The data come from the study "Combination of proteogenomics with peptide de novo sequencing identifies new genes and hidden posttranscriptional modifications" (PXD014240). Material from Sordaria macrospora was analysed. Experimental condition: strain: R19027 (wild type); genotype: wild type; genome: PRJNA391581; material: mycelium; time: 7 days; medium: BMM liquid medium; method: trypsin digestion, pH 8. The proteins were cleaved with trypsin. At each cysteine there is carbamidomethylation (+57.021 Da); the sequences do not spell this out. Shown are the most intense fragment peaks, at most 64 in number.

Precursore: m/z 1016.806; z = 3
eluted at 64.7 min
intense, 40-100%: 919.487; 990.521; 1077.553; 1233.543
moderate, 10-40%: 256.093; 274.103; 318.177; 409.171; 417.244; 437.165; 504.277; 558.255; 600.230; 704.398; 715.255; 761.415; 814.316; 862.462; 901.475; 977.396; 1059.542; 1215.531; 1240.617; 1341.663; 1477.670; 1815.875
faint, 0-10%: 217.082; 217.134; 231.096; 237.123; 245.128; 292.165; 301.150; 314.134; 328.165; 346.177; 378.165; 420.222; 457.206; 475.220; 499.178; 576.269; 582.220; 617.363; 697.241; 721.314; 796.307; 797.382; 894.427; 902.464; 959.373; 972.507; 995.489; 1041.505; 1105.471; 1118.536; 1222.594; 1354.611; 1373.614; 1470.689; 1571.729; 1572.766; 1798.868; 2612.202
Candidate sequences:
  DTGYYDVYKQPFTETYSAGTGSLSVNGK: 99%
Molecular formula: C136H198N32O48 | Theoretical neutral mass: 3047.4036 Da | Share of listed intensity explained: 90% | Backbone bonds with an ion: 23 of 27 | Protein: Peptide hydrolase (SMACR_01180, A0A8S8ZSW9) | Position in protein: 84-111 | Neutral mass: 3047.396 Da
Ions assigned:
m/z 217.082: b2
m/z 217.134: internal PF-CO
m/z 231.096: internal TE
m/z 245.128: internal PF
m/z 256.093: b3-H2O
m/z 274.103: b3
m/z 292.165: internal YK
m/z 301.150: y3-NH3
m/z 318.177: y3
m/z 328.165: internal PFT-H2O
m/z 346.177: internal PFT
m/z 378.165: internal YDV
m/z 409.171: a4
m/z 417.244: y4
m/z 420.222: internal YKQ
m/z 437.165: b4
m/z 475.220: internal PFTE
m/z 504.277: y5
m/z 576.269: internal PFTET
m/z 582.220: b5-H2O
m/z 600.230: b5
m/z 617.363: y6
m/z 697.241: b6-H2O
m/z 704.398: y7
m/z 715.255: b6
m/z 761.415: y8
m/z 796.307: b7-H2O
m/z 814.316: b7
m/z 862.462: y9
m/z 901.475: y10-H2O
m/z 902.464: y10-NH3
m/z 919.487: y10
m/z 959.373: b8-H2O
m/z 972.507: y11-H2O
m/z 977.396: b8
m/z 990.521: y11
m/z 1059.542: y12-H2O
m/z 1077.553: y12
m/z 1105.471: b9
m/z 1215.531: b10-H2O
m/z 1222.594: y13-H2O
m/z 1233.543: b10
m/z 1240.617: y13
m/z 1341.663: y14
m/z 1470.689: y15
m/z 1477.670: b12
m/z 1798.868: y18-NH3
m/z 1815.875: y18